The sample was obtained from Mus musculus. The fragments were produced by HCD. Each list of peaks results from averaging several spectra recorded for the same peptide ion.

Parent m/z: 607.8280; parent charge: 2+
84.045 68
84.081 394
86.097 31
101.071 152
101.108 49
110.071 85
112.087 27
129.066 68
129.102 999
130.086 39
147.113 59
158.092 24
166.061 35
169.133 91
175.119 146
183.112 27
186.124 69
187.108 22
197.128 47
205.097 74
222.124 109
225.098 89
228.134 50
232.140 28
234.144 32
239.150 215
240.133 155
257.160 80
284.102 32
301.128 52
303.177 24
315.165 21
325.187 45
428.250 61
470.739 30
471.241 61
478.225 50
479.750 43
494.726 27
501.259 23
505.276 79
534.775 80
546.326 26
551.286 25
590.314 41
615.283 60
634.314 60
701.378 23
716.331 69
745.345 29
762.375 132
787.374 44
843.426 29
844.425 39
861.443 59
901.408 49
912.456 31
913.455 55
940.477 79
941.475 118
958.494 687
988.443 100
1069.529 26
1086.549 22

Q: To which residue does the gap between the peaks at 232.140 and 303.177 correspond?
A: The distance between the peaks is 71.037, which fits the residue mass of alanine (A), 71.037.

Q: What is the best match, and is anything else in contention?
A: KQPVQETTAGR, 99%

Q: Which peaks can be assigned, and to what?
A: imm E-H2O (84.05), imm K-NH3 (84.08), imm Q (101.07), a1 (101.11), imm R-NH3 (112.09), internal AG (129.07), y1-NH3 (158.09), internal PV-CO (169.13), y1 (175.12), internal PV (197.13), internal VQ (228.13), y2 (232.14), b2-H2O (239.15), b2-NH3 (240.13), b2 (257.16), y3 (303.18), internal QPV (325.19), y9-NH3^2 (471.24), y9^2 (479.75), y5 (505.28), y10-H2O^2 (534.78), y6 (634.31), y7-NH3 (745.35), y7 (762.38), y8-H2O (843.43), y8 (861.44), y9-H2O (940.48), y9-NH3 (941.48), y9 (958.49), y10-NH3 (1069.53), y10 (1086.55)

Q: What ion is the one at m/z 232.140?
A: m/z 232.140 is labelled y2, which refers to the last 2 residues (GR), charge 1+.